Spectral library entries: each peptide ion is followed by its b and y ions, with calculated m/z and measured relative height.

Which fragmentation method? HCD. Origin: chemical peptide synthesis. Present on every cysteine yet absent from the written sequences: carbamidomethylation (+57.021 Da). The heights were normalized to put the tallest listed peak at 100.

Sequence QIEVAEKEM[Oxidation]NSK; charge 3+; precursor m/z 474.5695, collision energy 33
147.113 / 39 = y1; 234.145 / 14 = y2; 242.150 / 7 = b2; 348.188 / 8 = y3; 371.193 / 2 = b3; 376.684 / 36 = y6^2
441.205 / 23 = y7^2; 476.724 / 100 = y8^2; 495.223 / 14 = y4; 526.258 / 51 = y9^2; 590.779 / 41 = y10^2; 624.266 / 41 = y5
638.298 / 11 = b11^2; 647.321 / 10 = y11^2; 752.361 / 25 = y6; 881.403 / 13 = y7; 952.440 / 18 = y8

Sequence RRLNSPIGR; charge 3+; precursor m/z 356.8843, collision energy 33
157.108 / 17 = b2^2; 175.119 / 51 = y1; 213.650 / 2 = b3^2; 221.642 / 26 = y4^2; 232.140 / 50 = y2; 265.158 / 2 = y5^2
270.672 / 11 = b4^2; 314.188 / 33 = b5^2; 345.224 / 74 = y3; 362.714 / 11 = b6^2; 419.256 / 11 = b7^2; 426.294 / 5 = b3
442.277 / 100 = y4; 447.767 / 11 = b8^2; 456.772 / 22 = y8^2; 529.309 / 20 = y5; 540.336 / 9 = b4; 643.352 / 12 = y6
756.436 / 10 = y7

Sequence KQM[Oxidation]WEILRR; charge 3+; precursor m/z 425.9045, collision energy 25
175.119 / 11 = y1; 279.198 / 26 = y4^2; 436.759 / 11 = y6^2; 510.276 / 37 = y7^2; 551.297 / 11 = b8^2; 574.306 / 100 = y8^2
719.318 / 4 = b5

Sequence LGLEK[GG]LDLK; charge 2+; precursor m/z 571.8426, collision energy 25
147.113 / 30 = y1; 171.113 / 19 = b2; 260.197 / 100 = y2; 284.197 / 16 = b3; 375.224 / 28 = y3; 413.239 / 17 = b4
430.248 / 7 = y6^2; 486.790 / 93 = y7^2; 488.308 / 32 = y4; 515.301 / 76 = y8^2; 655.377 / 27 = b5; 730.446 / 58 = y5
768.461 / 21 = b6; 859.488 / 78 = y6; 883.488 / 94 = b7; 972.572 / 31 = y7; 996.572 / 36 = b8; 1029.594 / 66 = y8

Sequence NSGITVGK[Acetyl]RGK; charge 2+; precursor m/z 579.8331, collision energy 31
202.082 / 37 = b2; 204.134 / 2 = y2; 259.104 / 43 = b3; 343.719 / 2 = y6^2; 360.235 / 4 = y3; 372.188 / 9 = b4
394.243 / 13 = y7^2; 450.785 / 7 = y8^2; 473.235 / 5 = b5; 479.296 / 26 = y9^2; 522.812 / 28 = y10^2; 530.341 / 4 = y4
587.362 / 51 = y5; 686.431 / 29 = y6; 787.478 / 100 = y7; 900.562 / 11 = y8; 957.584 / 24 = y9; 1044.616 / 2 = y10

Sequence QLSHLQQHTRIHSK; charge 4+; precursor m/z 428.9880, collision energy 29
147.113 / 48 = y1; 234.145 / 61 = y2; 242.150 / 17 = b2; 293.503 / 8 = y7^3; 371.222 / 32 = y6^2; 416.570 / 19 = y10^3
439.751 / 49 = y7^2; 462.257 / 72 = y11^3; 486.754 / 16 = b8^2; 491.267 / 100 = y12^3; 503.781 / 36 = y8^2; 522.946 / 64 = b13^3
528.962 / 29 = y13^3; 567.810 / 45 = y9^2; 579.325 / 24 = b5; 624.352 / 97 = y10^2; 692.881 / 8 = y11^2; 707.383 / 9 = b6
736.397 / 11 = y12^2; 741.437 / 21 = y6; 878.495 / 16 = y7; 1006.554 / 5 = y8

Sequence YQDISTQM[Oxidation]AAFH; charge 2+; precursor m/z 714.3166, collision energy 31
156.077 / 28 = y1; 292.129 / 71 = b2; 303.145 / 19 = y2; 374.182 / 14 = y3; 407.156 / 100 = b3; 445.219 / 13 = y4
454.700 / 2 = y8^2; 520.240 / 6 = b4; 592.255 / 14 = y5; 607.272 / 3 = b5; 632.785 / 2 = y11^2; 720.313 / 8 = y6
821.361 / 16 = y7; 908.393 / 60 = y8; 1021.477 / 17 = y9; 1136.504 / 47 = y10

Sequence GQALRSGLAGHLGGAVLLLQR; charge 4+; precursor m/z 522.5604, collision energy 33
175.119 / 18 = y1; 186.087 / 10 = b2; 208.634 / 3 = y3^2; 257.124 / 2 = b3; 265.176 / 4 = y4^2; 303.178 / 24 = y2
321.719 / 2 = y5^2; 416.262 / 70 = y3; 524.786 / 24 = b11^2; 529.346 / 62 = y4; 581.328 / 20 = b12^2; 609.839 / 11 = b13^2
611.039 / 2 = y18^3; 634.718 / 18 = y19^3; 638.349 / 42 = b14^2; 642.430 / 32 = y5; 670.363 / 23 = b7; 673.868 / 100 = b15^2
677.404 / 29 = y20^3; 723.402 / 66 = b16^2; 779.944 / 21 = b17^2; 783.447 / 2 = b8; 836.486 / 2 = b18^2; 854.484 / 2 = b9
869.557 / 3 = y8; 911.506 / 6 = b10; 926.578 / 17 = y9; 1039.662 / 5 = y10; 1048.565 / 4 = b11

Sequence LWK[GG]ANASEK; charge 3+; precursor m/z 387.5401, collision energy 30
147.113 / 73 = y1; 217.616 / 4 = y4^2; 271.658 / 4 = b3^2; 276.155 / 22 = y2; 300.171 / 32 = b2; 363.187 / 88 = y3
431.225 / 14 = y7^2; 434.225 / 72 = y4; 524.265 / 12 = y8^2; 542.309 / 10 = b3; 548.267 / 51 = y5; 613.346 / 6 = b4
619.305 / 100 = y6; 861.442 / 6 = y7

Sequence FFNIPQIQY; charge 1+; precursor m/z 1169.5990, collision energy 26
310.140 / 2 = y2; 409.187 / 14 = b3; 423.224 / 6 = y3; 522.271 / 8 = b4; 619.324 / 2 = b5; 648.335 / 100 = y5
747.382 / 7 = b6; 761.419 / 5 = y6; 860.466 / 16 = b7; 988.525 / 8 = b8